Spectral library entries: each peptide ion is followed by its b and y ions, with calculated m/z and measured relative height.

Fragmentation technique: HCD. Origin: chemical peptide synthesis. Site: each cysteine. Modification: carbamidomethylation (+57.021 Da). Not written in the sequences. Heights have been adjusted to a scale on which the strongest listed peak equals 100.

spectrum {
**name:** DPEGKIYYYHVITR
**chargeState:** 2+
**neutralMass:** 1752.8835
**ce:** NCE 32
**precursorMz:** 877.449
mz: 175.119, height: 45, ion: y(1)+
mz: 342.130, height: 14, ion: b(3)+
mz: 678.377, height: 17, ion: y(10)++
mz: 706.888, height: 48, ion: y(11)++
mz: 788.441, height: 13, ion: y(6)+
mz: 819.936, height: 82, ion: y(13)++
mz: 951.505, height: 62, ion: y(7)+
mz: 1114.568, height: 100, ion: y(8)+
mz: 1227.652, height: 70, ion: y(9)+
mz: 1412.769, height: 17, ion: y(11)+
}

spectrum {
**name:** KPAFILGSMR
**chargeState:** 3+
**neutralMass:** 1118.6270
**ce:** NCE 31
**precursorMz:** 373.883
mz: 175.119, height: 16, ion: y(1)+
mz: 197.099, height: 2, ion: y(3)++
mz: 225.610, height: 1, ion: y(4)++
mz: 226.155, height: 8, ion: b(2)+
mz: 279.176, height: 8, ion: b(5)++
mz: 282.152, height: 1, ion: y(5)++
mz: 297.192, height: 8, ion: b(3)+
mz: 306.159, height: 8, ion: y(2)+
mz: 393.191, height: 10, ion: y(3)+
mz: 444.261, height: 40, ion: b(4)+
mz: 450.213, height: 100, ion: y(4)+
mz: 557.345, height: 43, ion: b(5)+
mz: 563.297, height: 25, ion: y(5)+
mz: 670.429, height: 1, ion: b(6)+
mz: 676.381, height: 1, ion: y(6)+
mz: 894.487, height: 1, ion: y(8)+
}

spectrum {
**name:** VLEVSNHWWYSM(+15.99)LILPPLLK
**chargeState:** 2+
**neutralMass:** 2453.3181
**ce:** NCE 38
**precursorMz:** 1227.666
mz: 147.113, height: 6, ion: y(1)+
mz: 213.160, height: 12, ion: b(2)+
mz: 260.197, height: 11, ion: y(2)+
mz: 342.202, height: 12, ion: b(3)+
mz: 373.281, height: 4, ion: y(3)+
mz: 441.271, height: 1, ion: b(4)+
mz: 470.334, height: 25, ion: y(4)+
mz: 567.386, height: 100, ion: y(5)+
mz: 642.346, height: 1, ion: b(6)+
mz: 680.471, height: 6, ion: y(6)+
mz: 701.333, height: 1, ion: b(11)++
mz: 779.405, height: 20, ion: b(7)+
mz: 965.484, height: 18, ion: b(8)+
mz: 1151.563, height: 12, ion: b(9)+
mz: 1314.627, height: 6, ion: b(10)+
mz: 1661.778, height: 2, ion: b(13)+
}